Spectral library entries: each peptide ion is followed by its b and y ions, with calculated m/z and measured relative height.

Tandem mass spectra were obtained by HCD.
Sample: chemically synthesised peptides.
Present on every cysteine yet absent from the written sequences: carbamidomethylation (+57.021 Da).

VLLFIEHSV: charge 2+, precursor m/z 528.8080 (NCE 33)
118.086  1 y1
205.118  3 y2
213.160  100 b2
326.244  13 b3
342.177  55 y3
366.190  2 y6++
471.220  26 y4
473.312  3 b4
584.304  32 y5
731.372  65 y6
844.456  64 y7
939.530  3 b8
957.540  15 y8

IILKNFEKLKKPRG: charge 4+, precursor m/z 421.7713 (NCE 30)
227.175  12 b2
293.195  3 y5++
329.193  19 y3
349.737  4 y6++
368.229  1 y9+++
413.785  10 y7++
429.758  4 b7++
448.942  31 y11+++
457.288  14 y4
478.306  6 y8++
486.637  77 y12+++
493.805  19 b8++
524.331  58 y13+++
551.840  15 y9++
585.383  13 y5
608.862  100 y10++
672.909  63 y11++
698.467  8 y6
729.466  20 b6
826.562  4 y7
858.508  7 b7
955.605  3 y8
1102.673  1 y9

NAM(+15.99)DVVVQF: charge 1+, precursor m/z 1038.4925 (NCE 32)
186.087  13 b2
294.145  6 y2
333.123  31 b3
393.213  3 y3
448.150  100 b4
547.218  85 b5
646.286  40 b6
745.355  8 b7

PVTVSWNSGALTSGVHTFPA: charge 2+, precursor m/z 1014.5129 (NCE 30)
187.108  69 y2
197.128  56 b2
298.176  100 b3
397.245  27 b4
484.277  40 b5
572.283  42 y5
797.405  31 b16++
815.405  17 y8
847.928  40 b17++
921.463  22 b18++
1157.595  20 y12
1244.627  39 y13
1358.670  51 y14
1544.749  32 y15
1631.781  30 y16